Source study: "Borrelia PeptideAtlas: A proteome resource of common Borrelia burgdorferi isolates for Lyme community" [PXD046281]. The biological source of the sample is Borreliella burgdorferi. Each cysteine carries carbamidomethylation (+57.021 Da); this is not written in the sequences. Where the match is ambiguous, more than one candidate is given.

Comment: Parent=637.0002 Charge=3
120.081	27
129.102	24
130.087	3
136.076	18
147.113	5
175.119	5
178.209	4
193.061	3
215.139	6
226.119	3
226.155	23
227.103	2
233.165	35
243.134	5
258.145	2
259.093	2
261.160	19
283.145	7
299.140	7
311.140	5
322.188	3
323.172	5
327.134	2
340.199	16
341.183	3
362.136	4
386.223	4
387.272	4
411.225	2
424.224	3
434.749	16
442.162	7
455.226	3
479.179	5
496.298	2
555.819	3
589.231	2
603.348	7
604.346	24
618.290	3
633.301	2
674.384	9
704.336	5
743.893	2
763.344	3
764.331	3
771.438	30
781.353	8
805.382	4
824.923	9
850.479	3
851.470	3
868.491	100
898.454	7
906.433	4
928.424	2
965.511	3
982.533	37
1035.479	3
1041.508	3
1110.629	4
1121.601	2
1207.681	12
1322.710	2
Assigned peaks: -
Suggested sequence: not identified
Neutral mass: 1907.979 Da